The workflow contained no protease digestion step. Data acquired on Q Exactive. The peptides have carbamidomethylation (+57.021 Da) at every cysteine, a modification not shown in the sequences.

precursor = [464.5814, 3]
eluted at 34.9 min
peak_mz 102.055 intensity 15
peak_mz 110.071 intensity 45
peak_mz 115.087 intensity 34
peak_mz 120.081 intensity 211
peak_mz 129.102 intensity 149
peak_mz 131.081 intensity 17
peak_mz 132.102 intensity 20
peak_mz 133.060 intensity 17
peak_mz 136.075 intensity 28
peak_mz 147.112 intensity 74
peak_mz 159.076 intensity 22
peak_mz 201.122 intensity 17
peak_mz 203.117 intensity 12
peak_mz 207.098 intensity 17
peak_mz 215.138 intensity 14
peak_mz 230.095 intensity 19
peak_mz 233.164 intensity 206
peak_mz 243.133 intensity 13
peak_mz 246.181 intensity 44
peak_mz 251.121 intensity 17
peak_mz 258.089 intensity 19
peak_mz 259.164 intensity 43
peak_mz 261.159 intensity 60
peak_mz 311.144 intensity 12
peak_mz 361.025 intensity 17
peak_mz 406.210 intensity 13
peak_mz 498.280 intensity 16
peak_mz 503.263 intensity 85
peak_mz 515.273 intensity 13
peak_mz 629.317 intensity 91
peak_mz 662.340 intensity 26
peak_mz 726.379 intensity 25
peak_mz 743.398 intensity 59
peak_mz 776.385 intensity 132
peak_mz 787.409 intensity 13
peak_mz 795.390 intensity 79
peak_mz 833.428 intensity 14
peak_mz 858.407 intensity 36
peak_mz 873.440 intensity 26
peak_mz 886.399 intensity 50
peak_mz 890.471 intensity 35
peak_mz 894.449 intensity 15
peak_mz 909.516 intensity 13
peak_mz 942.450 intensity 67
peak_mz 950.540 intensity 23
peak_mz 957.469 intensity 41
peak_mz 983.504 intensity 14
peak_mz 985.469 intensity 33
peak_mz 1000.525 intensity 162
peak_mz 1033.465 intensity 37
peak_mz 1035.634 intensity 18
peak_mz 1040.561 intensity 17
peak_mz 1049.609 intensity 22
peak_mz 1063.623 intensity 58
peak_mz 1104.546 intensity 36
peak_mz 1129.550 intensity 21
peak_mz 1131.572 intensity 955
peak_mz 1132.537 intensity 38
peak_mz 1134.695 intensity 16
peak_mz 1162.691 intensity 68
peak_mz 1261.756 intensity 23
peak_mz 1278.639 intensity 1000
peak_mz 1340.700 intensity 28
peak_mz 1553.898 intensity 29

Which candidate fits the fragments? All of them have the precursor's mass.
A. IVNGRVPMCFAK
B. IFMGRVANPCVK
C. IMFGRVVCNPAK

B, that is, IFMGRVANPCVK. b and y ions matched in the spectrum: 2 for A, 9 for B and 4 for C.

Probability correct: 0.99
Fragment assignments: 147.112 y1; 246.181 y2; 406.210 y3; 503.263 y4; 787.409 y7; 1000.525 y9; 1131.572 y10; 1278.639 y11; 261.159 b2; 129.102 y1-H2O; 983.504 y9-NH3; 233.164 a2; 230.095 PC-CO internal; 258.089 PC internal; 120.081 imm F